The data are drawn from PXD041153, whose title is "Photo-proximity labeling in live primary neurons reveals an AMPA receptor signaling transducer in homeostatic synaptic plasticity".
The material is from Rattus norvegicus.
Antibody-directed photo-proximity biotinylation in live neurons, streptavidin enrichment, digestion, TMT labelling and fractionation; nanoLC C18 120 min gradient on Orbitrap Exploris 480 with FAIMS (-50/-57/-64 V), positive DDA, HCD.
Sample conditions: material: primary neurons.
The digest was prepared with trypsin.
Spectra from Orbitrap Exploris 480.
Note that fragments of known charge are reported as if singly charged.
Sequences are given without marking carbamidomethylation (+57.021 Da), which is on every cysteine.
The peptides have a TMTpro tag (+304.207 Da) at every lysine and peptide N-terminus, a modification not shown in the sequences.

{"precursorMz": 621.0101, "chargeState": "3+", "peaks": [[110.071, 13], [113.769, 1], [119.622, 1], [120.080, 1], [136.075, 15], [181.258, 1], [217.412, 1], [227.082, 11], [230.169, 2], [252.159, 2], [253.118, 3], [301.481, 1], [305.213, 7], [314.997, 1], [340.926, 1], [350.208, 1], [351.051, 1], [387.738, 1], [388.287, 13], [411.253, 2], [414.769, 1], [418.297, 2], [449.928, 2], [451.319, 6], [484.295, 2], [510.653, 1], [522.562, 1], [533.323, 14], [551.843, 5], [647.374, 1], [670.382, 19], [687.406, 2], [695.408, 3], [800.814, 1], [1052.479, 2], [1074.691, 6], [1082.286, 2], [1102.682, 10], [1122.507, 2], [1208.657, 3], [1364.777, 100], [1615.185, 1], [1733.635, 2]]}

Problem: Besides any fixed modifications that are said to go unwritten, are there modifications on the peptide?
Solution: None to report.

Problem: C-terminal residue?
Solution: Residue: alanine (A).

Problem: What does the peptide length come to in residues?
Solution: Peptide length = 10 residues.

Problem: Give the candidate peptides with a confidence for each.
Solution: LDHKFDLMYA
Est. probability: 99%

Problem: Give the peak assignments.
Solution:
110.071,imm. H
120.080,imm. F
136.075,imm. Y
253.118,y2
305.213,tag ion
418.297,b1
533.323,b2
551.843,b4²⁺
670.382,b3
1074.691,a4
1102.682,b4
1364.777,b6